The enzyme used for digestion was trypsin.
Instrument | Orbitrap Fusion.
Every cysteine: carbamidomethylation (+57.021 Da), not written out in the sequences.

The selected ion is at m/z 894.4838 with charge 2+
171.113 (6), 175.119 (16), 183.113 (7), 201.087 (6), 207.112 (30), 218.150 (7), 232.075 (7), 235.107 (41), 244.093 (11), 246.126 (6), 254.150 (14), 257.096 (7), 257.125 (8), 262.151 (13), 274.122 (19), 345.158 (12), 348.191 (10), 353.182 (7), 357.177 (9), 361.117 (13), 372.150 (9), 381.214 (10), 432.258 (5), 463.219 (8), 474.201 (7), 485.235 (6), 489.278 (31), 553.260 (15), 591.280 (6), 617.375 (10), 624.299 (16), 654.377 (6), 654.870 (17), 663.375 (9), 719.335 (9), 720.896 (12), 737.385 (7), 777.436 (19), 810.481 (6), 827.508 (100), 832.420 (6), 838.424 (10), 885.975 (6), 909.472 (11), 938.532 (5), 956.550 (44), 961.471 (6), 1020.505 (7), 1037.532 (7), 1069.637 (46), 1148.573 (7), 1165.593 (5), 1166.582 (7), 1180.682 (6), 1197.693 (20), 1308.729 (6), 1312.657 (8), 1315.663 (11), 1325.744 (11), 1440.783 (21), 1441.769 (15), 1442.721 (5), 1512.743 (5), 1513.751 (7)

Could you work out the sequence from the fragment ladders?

The precursor ion (m/z 894.4838, charge 2+) has a neutral mass of 1786.953 Da.

The y series is read from the C-terminus and starts from water plus a proton (19.018):
y1 175.119: +156.101 = R
y2 262.151: +87.032 = S
y4 432.258: +170.107 = a gap that fits A + V, or G + L/I (order open)
y5 489.278: +57.020 = G
y6 617.375: +128.097 = K
y8 827.508: +210.133 = a gap that fits L/I + P (order open)
y9 956.550: +129.042 = E
y10 1069.637: +113.087 = L/I
y11 1197.693: +128.056 = Q
y12 1325.744: +128.051 = Q
y13 1440.783: +115.039 = D
Last y -> MH+ (whole peptide): 347.18 = an unread stretch

b series, N-terminal residue first, counted from a proton (1.007):
b2 235.107: +234.100 = a gap that fits A + Y, or F + S, or H + P (order open)
b3 348.191: +113.084 = L/I
b4 463.219: +115.028 = D
b5 591.280: +128.061 = Q
b6 719.335: +128.055 = Q
b7 832.420: +113.085 = L/I
b8 961.471: +129.051 = E

These singly charged ions give only part of the sequence: [234.100 Da]LDQQLE[210.133 Da]KG[170.107 Da]SR. L is written for L/I.

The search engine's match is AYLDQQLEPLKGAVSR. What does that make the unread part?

234.100 = AY (calculated 234.100)
210.133 = PL (calculated 210.137)
170.107 = AV (calculated 170.106)
Its calculated mass is 1786.958 Da, and the precursor gives 1786.953.

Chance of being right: 99%
Explained peaks: y8 (827.508) | y10 (1069.637) | y9 (956.550) | b2 (235.107) | y5 (489.278) | a2 (207.112) | y13 (1440.783) | y11 (1197.693) | y14(2+) (777.436) | y12-NH3(2+) (654.870) | y1 (175.119) | y2 (262.151) | y13(2+) (720.896) | internal DQ (244.093) | y12 (1325.744) | b3 (348.191) | y6 (617.375) | y12(2+) (663.375) | internal LDQ (357.177) | b6 (719.335) | internal DQQ (372.150) | internal QQ (257.125) | b4 (463.219) | b8 (961.471) | b5 (591.280) | y12-NH3 (1308.729) | prec-NH3(2+) (885.975) | y8-NH3 (810.481) | internal LDQQ (485.235) | y12-H2O(2+) (654.377) | b7 (832.420) | internal AV (171.113) | y9-H2O (938.532) | y4 (432.258)
Further peaks fit a co-eluting peptide: LCAEFQQATLAGDYAK, 2+, precursor 893.43. Ions: y2 (218.150) | b2 (274.122) | b3 (345.158) | y3 (381.214) | b4 (474.201) | y5 (553.260) | y6 (624.299) | y7 (737.385) | y9 (909.472) | y10 (1037.532) | y12 (1312.657)